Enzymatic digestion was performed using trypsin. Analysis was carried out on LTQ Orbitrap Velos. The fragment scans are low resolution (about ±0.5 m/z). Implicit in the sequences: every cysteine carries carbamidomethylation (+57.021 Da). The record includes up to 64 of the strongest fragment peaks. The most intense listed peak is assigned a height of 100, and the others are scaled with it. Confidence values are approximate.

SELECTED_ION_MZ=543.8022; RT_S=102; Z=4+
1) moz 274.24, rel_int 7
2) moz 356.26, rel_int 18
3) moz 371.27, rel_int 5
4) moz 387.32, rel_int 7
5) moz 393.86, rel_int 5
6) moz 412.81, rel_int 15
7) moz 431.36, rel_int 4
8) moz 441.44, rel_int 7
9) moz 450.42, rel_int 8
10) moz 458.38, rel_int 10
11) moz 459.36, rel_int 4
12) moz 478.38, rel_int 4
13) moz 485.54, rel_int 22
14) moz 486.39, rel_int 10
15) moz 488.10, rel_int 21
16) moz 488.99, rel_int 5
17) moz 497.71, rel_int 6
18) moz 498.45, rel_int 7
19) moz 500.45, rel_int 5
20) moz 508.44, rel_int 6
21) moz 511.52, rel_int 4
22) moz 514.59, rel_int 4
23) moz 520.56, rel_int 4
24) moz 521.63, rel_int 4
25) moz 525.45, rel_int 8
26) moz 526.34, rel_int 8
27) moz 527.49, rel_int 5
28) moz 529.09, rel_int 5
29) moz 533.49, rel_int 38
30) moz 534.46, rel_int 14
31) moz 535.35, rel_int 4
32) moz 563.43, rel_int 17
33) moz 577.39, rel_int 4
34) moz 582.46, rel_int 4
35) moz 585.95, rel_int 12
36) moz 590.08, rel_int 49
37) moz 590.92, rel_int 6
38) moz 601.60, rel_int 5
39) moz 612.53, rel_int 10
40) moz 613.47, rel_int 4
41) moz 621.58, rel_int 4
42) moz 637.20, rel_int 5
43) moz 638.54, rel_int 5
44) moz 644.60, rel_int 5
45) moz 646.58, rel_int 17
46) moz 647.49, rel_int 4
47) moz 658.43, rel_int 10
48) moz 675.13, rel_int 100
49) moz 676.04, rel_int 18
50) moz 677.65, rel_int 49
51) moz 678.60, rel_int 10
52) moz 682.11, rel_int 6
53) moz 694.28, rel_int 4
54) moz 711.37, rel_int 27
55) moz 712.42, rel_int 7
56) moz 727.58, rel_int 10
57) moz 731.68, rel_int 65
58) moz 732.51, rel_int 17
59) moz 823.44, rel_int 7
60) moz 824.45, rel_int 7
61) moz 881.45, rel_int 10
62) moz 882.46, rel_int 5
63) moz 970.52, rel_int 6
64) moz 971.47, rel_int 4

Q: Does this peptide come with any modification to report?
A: Modifications to report: none.

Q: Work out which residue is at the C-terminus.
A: R (arginine).

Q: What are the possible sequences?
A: AAVENPELGLINNWLLHIR
How sure: 0.99
Alternatives: -

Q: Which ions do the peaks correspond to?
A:
- y8++, 533.49
- y9++ +I, 590.08
- y10++ +L, 646.58
- y11++ +G, 675.13
- y11+++, 450.42
- y12++ +L, 731.68
- y12+++, 488.10
- y14+++ +PE, 563.43
- y17+++ +VEN, 677.65
- b4, 371.27
- b6 +NP, 582.46
- b7 +E, 711.37
- b8++ +L, 412.81
- b9 +G, 881.45
- b7 13C, 712.42
- b9 13C, 882.46

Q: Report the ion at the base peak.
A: Ion y11++ is the peak at m/z 675.13: the last 11 residues (GLINNWLLHIR), charge 2+.

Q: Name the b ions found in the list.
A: b4, b6, b7, b8 and b9.

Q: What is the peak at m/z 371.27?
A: The peak at m/z 371.27 comes from b4, that is, the first 4 residues (AAVE), charge 1+.

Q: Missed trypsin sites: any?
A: It has none.